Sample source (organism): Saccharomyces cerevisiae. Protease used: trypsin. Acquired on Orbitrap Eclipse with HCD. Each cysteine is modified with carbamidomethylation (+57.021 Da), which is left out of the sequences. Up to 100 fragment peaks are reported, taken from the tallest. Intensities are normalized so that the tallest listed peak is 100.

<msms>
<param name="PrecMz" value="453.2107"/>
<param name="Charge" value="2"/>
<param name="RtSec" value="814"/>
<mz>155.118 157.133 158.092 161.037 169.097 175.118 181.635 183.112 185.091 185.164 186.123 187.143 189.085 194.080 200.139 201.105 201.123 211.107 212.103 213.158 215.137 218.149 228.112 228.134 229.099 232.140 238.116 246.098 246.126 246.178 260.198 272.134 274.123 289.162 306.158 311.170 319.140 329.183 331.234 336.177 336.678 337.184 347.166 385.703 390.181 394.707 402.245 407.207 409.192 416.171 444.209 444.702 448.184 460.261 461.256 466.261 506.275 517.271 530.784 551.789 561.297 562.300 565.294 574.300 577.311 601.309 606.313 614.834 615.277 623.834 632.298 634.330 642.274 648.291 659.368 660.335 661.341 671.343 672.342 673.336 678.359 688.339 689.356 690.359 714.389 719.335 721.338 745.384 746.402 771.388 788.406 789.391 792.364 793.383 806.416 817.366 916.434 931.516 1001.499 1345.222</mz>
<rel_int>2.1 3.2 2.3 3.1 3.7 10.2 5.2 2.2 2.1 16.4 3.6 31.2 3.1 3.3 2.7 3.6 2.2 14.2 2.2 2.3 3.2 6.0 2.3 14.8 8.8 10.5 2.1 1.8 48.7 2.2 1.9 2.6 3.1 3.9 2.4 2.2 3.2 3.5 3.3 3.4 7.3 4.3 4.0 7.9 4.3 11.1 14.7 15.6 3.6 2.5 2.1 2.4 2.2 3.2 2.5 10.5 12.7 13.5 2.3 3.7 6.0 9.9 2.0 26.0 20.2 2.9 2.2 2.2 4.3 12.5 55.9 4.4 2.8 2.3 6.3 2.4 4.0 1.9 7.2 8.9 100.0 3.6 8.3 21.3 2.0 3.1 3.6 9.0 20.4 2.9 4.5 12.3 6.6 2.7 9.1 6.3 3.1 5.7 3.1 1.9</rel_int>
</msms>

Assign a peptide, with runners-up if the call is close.
1. CIDDINR	99%

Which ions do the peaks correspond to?
m/z 175.118: y1
m/z 289.162: y2
m/z 402.245: y3
m/z 517.271: y4
m/z 632.298: y5
m/z 745.384: y6
m/z 274.123: b2
m/z 158.092: y1-NH3
m/z 272.134: y2-NH3
m/z 615.277: y5-NH3
m/z 246.126: a2
m/z 444.209: parent-H2O 2+
Likely interfering peptide: VQTAVTMR, charge 2, m/z 453.25; its peaks: b2 228.134, y2 306.158, b3 329.183, y3 407.207, y4 506.275, y5 577.311, y6 678.359, y7 806.416